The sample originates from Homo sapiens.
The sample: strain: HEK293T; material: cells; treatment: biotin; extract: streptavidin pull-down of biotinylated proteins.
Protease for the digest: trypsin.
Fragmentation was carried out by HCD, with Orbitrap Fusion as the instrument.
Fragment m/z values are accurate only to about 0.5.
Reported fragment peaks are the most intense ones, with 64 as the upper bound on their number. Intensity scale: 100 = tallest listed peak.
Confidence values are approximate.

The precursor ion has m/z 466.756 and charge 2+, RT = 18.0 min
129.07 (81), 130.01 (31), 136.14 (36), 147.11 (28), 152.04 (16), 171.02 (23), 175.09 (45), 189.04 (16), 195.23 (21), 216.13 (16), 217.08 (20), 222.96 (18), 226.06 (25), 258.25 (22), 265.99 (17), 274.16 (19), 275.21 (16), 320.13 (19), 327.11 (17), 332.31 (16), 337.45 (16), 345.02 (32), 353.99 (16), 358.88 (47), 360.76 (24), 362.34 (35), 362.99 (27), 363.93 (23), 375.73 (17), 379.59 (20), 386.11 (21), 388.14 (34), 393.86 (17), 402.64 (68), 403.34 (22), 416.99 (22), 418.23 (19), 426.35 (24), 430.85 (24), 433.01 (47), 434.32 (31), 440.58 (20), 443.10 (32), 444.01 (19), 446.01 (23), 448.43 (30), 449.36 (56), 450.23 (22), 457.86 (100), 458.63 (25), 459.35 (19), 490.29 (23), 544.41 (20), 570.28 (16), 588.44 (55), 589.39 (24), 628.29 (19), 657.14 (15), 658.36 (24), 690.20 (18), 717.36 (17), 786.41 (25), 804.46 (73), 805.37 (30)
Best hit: EKSEAIQK [good]
Formula: C39H69N11O15
Calculated mass: 931.4975 Da
Matched intensity: 26%
Backbone bonds with an ion: 6 of 7
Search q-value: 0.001
Source protein: SUN domain-containing protein 1 (SUN1, O94901)
Protein positions: 447-454
Taxon: Homo sapiens
Measured neutral mass: 931.497 Da
Ion assignments: precursor-H2O++ at 457.86, y1-H2O at 129.07, y5 at 588.44, y3 at 388.14, b3 at 345.02, y1 at 147.11, b7 at 786.41, y5 isotope at 589.39, b6 at 658.36, b2 at 258.25, y4 at 459.35, b3-H2O at 327.11